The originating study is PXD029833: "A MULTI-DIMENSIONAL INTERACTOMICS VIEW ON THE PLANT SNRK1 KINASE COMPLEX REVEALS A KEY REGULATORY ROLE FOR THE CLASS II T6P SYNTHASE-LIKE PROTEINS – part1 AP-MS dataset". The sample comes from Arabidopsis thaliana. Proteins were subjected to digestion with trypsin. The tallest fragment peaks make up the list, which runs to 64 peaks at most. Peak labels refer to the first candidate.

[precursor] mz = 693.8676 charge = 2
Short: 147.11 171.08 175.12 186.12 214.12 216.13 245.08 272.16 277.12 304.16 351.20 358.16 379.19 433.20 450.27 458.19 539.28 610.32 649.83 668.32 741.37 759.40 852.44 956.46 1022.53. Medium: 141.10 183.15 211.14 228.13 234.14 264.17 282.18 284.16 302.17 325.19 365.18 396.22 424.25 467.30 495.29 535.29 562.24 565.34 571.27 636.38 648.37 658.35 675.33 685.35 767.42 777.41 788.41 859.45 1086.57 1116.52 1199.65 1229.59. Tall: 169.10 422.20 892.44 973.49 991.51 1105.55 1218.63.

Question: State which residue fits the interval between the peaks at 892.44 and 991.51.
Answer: The spacing of 99.07 matches valine (V), whose residue mass is 99.07.

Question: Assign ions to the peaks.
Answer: a2 (141.10) | y1 (147.11) | b2 (169.10) | int PI-28 (183.15) | int NV-28 (186.12) | int PI (211.14) | int NV (214.12) | y2-18 (216.13) | int IN (228.13) | y2 (234.14) | int DE (245.08) | b3-18 (264.17) | b3 (282.18) | int PIN (325.19) | int DEL (358.16) | y3 (365.18) | b4-17 (379.19) | b4 (396.22) | y4 (422.20) | int PINV (424.25) | int NVDE (458.19) | a5 (467.30) | b5 (495.29) | y5 (535.29) | int PINVD (539.28) | b6 (610.32) | y6 (648.37) | y12-17^2+ (649.83) | y12^2+ (658.35) | int PINVDE (668.32) | parent-17^2+ (685.35) | y7-18 (759.40) | y7 (777.41) | b8 (852.44) | y8 (892.44) | y9-18 (973.49) | y9 (991.51) | y10 (1105.55) | y11 (1218.63)

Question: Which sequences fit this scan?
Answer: APINVDELLGMSK (0.99)

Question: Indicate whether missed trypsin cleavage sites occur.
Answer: Zero.

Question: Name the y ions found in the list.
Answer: y1, y2, y3, y4, y5, y6, y7, y8, y9, y10, y11 and y12.

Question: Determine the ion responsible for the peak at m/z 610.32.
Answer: m/z 610.32 corresponds to b6, i.e. the first 6 residues (APINVD), charge 1+.